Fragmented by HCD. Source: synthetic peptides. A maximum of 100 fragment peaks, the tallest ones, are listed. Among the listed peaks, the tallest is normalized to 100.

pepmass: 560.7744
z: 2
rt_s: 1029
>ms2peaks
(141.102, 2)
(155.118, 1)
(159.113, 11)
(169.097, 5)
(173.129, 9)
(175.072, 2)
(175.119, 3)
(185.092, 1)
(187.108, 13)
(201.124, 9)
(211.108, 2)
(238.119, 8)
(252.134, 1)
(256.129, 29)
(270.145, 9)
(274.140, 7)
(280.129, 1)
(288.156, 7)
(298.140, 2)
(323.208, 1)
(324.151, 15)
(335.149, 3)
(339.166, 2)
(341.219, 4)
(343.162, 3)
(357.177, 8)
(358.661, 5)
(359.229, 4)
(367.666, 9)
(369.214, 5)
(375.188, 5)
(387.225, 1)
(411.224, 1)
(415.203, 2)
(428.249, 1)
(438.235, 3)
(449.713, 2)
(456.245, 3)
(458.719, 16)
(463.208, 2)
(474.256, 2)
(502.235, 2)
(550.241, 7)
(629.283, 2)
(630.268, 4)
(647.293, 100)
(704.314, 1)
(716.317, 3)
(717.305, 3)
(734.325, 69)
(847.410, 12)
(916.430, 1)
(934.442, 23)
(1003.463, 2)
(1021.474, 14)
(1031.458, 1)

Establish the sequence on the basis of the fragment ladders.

Since the precursor at m/z 560.7744 has charge 2+, its neutral mass is 1119.534 Da.

Starting from water plus a proton (19.018), the y series reads from the C-terminus:
y1 175.119: +156.101 = R
y2 335.149: +160.030 = C(+57.02)
y3 463.208: +128.059 = Q
y4 550.241: +87.033 = S
y5 647.293: +97.052 = P
y6 734.325: +87.032 = S
y7 847.410: +113.085 = L/I
y8 934.442: +87.032 = S
y9 1021.474: +87.032 = S
Remainder from the last y ion to MH+: 99.07 = V

b series, reading in from the N-terminus, initial value a proton (1.007):
b2 187.108: +186.101 = a gap (could be S + V, in either order)
b3 274.140: +87.032 = S
b4 387.225: +113.085 = L/I
b5 474.256: +87.031 = S

So the match is VSSLSPSQC[Carbamidomethyl]R, and its mass works out to 1119.534 Da. The steps do not tell L from I, so the letters chosen there are not shown by the ladders.

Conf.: secure, 99%
Identified fragments:
m/z 175.119: y1 +R
m/z 335.149: y2 +C[Carbamidomethyl]
m/z 463.208: y3 +Q
m/z 550.241: y4 +S
m/z 647.293: y5 +P
m/z 324.151: y5++
m/z 734.325: y6 +S
m/z 367.666: y6++
m/z 847.410: y7 +L
m/z 934.442: y8 +S
m/z 1021.474: y9 +S
m/z 187.108: b2 +VS
m/z 274.140: b3 +S
m/z 387.225: b4 +L
m/z 474.256: b5 +S
m/z 629.283: y5-H2O
m/z 630.268: y5-NH3
m/z 716.317: y6-H2O
m/z 717.305: y6-NH3
m/z 358.661: y6-H2O++
m/z 415.203: y7-H2O++
m/z 916.430: y8-H2O
m/z 458.719: y8-H2O++
m/z 1003.463: y9-H2O
m/z 502.235: y9-H2O++
m/z 169.097: b2-H2O
m/z 256.129: b3-H2O
m/z 369.214: b4-H2O
m/z 456.245: b5-H2O
m/z 159.113: a2
m/z 359.229: a4
m/z 173.129: int. SL-CO
m/z 175.072: int. SS
m/z 185.092: int. SP
m/z 201.124: int. SL
m/z 270.145: int. SSL-H2O
m/z 288.156: int. SSL
m/z 375.188: int. SSLS